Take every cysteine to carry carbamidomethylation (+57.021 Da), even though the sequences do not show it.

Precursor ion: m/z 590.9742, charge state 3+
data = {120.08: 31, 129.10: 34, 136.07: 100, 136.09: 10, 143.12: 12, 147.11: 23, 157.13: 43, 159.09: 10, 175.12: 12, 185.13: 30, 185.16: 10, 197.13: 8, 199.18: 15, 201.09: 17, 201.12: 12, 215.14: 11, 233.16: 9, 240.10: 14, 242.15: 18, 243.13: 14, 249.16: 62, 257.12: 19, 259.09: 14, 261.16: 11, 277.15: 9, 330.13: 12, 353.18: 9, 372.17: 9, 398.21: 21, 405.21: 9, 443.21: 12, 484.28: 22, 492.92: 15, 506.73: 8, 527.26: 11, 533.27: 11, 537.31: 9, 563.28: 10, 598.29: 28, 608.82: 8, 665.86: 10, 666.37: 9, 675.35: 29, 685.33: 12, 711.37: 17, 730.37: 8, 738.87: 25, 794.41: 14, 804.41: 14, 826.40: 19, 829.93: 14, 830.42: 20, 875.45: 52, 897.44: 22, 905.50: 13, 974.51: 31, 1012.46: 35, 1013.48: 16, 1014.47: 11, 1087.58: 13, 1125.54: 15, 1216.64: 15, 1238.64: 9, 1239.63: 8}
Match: YLQQLIDADLAEHGGK, probability 99%
Chemical formula: C78H123N21O26; Calculated mass: 1769.8948 Da; Precursor mass error: +3.4 ppm; Matched intensity: 55%; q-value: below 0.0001; From protein: Glycolipid transfer protein domain-containing protein (CELE_Y82E9BR.14, Q9BKS2); Position in protein: 91-106; Neutral mass: 1769.901 Da; Order taken from the database: none
Ion assignments:
129.10: y_1-H2O
136.07: immonium Y
147.11: y_1
157.13: LA-CO internal
185.13: LA internal
201.09: AE internal
242.15: LQ internal
249.16: a_2
257.12: QQ internal
261.16: y_3
277.15: b_2
398.21: y_4
405.21: b_3
506.73: y_10++
527.26: y_5
533.27: b_4
563.28: y_11++
598.29: y_6
675.35: y_13-NH3++
711.37: y_7
738.87: y_14-H2O++
804.41: y_15++
826.40: y_8
897.44: y_9
1012.46: y_10
1125.54: y_11
1238.64: y_12

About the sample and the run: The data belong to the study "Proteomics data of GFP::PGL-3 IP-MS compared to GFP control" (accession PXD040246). organism=Caenorhabditis elegans. Proteolytic enzyme: trypsin. Instrument and fragmentation method: Orbitrap Exploris 480, HCD.